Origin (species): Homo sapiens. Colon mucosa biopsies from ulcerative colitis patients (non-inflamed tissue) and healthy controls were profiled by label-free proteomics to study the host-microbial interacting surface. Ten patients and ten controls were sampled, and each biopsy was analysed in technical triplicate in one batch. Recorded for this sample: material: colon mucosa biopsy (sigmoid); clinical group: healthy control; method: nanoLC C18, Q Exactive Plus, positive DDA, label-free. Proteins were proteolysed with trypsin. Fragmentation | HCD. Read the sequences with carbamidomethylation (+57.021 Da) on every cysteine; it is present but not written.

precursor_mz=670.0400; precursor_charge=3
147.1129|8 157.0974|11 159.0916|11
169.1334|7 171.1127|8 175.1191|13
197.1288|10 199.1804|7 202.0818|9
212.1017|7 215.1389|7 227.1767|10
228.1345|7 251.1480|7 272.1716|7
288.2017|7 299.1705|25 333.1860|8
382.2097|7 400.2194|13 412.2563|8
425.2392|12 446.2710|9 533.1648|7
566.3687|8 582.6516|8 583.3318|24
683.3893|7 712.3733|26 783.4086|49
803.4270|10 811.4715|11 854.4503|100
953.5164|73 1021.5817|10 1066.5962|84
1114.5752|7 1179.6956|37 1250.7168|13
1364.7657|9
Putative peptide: VGSGGATLNALLVAAEHLSAR picked at isotope +1, 90%
Monoisotopic mass: 2006.0909 Da | Intensity explained: 81% | Bond coverage: 13 of 20 | From protein: L-fucose kinase (FCSK, Q8N0W3) | Position in protein: 54-74 | Observed mass: 2007.098 Da (M+1 peak)
Peak identities:
147.1129|8 [?] 157.0974|11 [b2] 159.0916|11 [?]
169.1334|7 [?] 171.1127|8 [VA internal] 175.1191|13 [y1]
197.1288|10 [TL-H2O internal] 199.1804|7 [LL-CO internal] 202.0818|9 [GSG internal]
212.1017|7 [?] 215.1389|7 [TL internal] 227.1767|10 [LL internal]
228.1345|7 [LN internal] 251.1480|7 [HL internal] 272.1716|7 [?]
288.2017|7 [?] 299.1705|25 [LNA internal] 333.1860|8 [y3]
382.2097|7 [?] 400.2194|13 [ATLN internal] 412.2563|8 [LNAL internal]
425.2392|12 [?] 446.2710|9 [y4] 533.1648|7 [?]
566.3687|8 [?] 582.6516|8 [?] 583.3318|24 [y5]
683.3893|7 [?] 712.3733|26 [y6] 783.4086|49 [y7]
803.4270|10 [?] 811.4715|11 [?] 854.4503|100 [y8]
953.5164|73 [y9] 1021.5817|10 [?] 1066.5962|84 [y10]
1114.5752|7 [?] 1179.6956|37 [y11] 1250.7168|13 [y12]
1364.7657|9 [y13]